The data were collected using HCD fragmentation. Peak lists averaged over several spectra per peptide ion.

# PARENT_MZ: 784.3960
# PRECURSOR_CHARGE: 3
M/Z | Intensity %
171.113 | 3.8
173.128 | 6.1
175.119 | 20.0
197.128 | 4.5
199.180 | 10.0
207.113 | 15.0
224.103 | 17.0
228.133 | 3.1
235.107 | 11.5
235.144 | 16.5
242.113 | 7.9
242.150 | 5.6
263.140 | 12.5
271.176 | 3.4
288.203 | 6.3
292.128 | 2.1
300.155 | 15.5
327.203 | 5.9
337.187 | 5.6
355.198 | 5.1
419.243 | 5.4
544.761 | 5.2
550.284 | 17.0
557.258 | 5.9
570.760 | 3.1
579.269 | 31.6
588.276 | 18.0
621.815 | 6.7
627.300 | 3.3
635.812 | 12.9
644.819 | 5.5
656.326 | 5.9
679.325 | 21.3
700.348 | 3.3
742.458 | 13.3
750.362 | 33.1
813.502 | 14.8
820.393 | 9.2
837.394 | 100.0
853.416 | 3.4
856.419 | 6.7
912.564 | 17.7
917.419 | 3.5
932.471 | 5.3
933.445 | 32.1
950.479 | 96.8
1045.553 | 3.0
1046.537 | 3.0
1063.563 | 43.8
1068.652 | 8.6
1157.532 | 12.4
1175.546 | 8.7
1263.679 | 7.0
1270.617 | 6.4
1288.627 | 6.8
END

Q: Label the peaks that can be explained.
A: y1+ 175.119; y2+ 288.203; y3+ 419.243; y4+ 550.284; y5+ 679.325; y6+ 750.362; y7+ 837.394; y8+ 950.479; y9+ 1063.563; y11+ 1263.679; b2+ 235.107; b3+ 292.128; b12+ 1288.627; y2-NH3+ 271.176; y8-H2O+ 932.471; y8-NH3+ 933.445; y9-H2O+ 1045.553; y9-NH3+ 1046.537; b11-H2O+ 1157.532; b11-H2O++ 579.269; b12-H2O+ 1270.617; b12-H2O++ 635.812; a2+ 207.113; PGS-H2O internal 224.103; PGS internal 242.113; PGSI internal 355.198

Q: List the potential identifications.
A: YAGQDK[Carboxymethyl]VNPGSIILSAEMMLR (99%)